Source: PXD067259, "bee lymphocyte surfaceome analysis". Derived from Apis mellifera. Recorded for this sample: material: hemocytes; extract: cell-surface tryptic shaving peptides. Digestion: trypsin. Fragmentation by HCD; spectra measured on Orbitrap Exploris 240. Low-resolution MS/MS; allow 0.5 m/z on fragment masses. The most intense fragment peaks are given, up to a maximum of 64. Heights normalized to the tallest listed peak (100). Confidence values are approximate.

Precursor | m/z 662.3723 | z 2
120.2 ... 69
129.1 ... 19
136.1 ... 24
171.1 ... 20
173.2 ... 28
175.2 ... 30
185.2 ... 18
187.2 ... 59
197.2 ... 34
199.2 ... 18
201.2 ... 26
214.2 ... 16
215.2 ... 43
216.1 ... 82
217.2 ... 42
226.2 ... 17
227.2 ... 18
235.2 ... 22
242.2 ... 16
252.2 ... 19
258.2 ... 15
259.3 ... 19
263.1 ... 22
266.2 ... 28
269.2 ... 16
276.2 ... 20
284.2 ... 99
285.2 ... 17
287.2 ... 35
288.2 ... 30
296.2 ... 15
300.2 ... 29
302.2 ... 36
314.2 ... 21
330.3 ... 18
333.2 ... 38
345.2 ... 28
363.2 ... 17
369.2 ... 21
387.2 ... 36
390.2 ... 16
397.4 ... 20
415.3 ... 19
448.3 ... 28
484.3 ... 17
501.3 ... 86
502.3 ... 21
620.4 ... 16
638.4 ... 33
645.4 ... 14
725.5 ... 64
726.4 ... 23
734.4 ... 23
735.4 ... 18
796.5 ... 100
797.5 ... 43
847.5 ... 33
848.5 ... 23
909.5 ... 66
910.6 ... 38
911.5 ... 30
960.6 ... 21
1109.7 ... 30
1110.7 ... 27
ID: ITSLLASHPQTR, probability 99%
Modified residues: none | Theoretical neutral mass: 1322.7306 Da | Error: -0.5 ppm | Intensity explained: 48% | Backbone bonds with an ion: 9 of 11 | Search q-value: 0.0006 | Order not fixed by the main ion series: I1-T2, P9-Q10
Fragment assignments: 175.2 [y1] | 276.2 [y2] | 501.3 [y4] | 638.4 [y5] | 725.5 [y6] | 363.2 [y6²⁺] | 796.5 [y7] | 909.5 [y8] | 1109.7 [y10] | 215.2 [b2] | 302.2 [b3] | 415.3 [b4] | 259.3 [y2-NH3] | 484.3 [y4-NH3] | 620.4 [y5-H2O] | 197.2 [b2-H2O] | 284.2 [b3-H2O] | 397.4 [b4-H2O] | 187.2 [a2] | 502.3 [y4 isotope] | 726.4 [y6 isotope] | 797.5 [y7 isotope] | 910.6 [y8 isotope] | 1110.7 [y10 isotope]